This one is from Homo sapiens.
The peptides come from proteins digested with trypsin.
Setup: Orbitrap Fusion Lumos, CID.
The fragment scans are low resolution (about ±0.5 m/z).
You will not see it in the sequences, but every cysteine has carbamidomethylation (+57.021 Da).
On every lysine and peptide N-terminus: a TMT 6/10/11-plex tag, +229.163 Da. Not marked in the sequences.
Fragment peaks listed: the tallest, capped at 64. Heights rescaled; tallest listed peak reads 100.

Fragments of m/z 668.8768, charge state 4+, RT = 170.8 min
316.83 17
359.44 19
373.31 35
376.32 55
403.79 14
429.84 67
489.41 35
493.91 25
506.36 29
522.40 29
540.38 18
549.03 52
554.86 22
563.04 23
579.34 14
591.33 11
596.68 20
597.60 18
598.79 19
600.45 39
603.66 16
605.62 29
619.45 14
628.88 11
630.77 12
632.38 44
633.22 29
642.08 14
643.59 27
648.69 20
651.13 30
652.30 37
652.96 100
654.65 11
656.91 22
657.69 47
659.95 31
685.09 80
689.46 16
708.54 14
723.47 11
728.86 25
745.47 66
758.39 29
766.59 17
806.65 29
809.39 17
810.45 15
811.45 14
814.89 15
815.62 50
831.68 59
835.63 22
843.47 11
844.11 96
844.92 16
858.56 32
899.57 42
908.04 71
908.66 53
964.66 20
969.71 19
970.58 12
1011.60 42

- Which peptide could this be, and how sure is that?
  CQNILQGNFKPDFYLK, 0.99

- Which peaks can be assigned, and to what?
  376.32: y1 | 489.41: y2 | 1011.60: y6 | 685.09: y7++ | 815.62: y9++ | 844.11: y10++ | 908.04: y11++ | 964.66: y12++ | 632.38: b3 | 745.47: b4 | 858.56: b5 | 579.34: b8++ | 652.96: b9++ | 831.68: b10++ | 506.36: y6++ or y8+++